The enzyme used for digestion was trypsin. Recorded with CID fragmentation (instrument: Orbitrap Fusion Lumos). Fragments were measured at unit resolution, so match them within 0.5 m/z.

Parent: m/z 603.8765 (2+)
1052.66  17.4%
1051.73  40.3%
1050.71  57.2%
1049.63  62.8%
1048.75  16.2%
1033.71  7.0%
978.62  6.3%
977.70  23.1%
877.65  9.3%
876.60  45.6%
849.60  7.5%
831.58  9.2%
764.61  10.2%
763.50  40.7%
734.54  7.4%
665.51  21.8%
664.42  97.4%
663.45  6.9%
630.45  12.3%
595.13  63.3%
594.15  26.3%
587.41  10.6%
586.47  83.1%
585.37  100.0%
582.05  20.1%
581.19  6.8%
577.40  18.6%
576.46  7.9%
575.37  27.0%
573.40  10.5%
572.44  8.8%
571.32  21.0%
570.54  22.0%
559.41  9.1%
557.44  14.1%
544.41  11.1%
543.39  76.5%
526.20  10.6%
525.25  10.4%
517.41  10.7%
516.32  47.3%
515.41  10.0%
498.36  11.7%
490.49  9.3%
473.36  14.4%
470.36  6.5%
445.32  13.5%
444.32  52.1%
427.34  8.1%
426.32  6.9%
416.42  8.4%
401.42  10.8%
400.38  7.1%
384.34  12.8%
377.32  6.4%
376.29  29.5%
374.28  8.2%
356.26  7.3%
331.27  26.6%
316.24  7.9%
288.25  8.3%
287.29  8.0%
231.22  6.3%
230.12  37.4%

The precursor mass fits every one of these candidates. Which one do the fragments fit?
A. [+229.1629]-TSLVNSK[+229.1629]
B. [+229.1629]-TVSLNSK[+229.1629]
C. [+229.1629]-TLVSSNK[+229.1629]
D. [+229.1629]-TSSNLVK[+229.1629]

C; [+229.1629]-TLVSSNK[+229.1629]. Series b and y, matched ions: 6 for A, 7 for B, 11 for C and 4 for D.

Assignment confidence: 0.99
Peak labels:
| m/z | ion |
|---|---|
| 664.42 | y4 |
| 543.39 | b3 |
| 595.13 | precursor-H2O(2+) |
| 444.32 | b2 |
| 876.60 | y6 |
| 763.50 | y5 |
| 376.29 | y1 |
| 331.27 | b1 |
| 665.51 | y4 13C |
| 577.40 | y3 |
| 473.36 | y2-NH3 |
| 445.32 | b2 13C |
| 630.45 | b4 |
| 544.41 | b3 13C |
| 764.61 | y5 13C |
| 515.41 | a3 |
| 877.65 | y6 13C |
| 490.49 | y2 |
| 831.58 | b6 |
| 559.41 | y3-H2O |
| 416.42 | a2 |
| 426.32 | b2-H2O |
| 377.32 | y1 13C |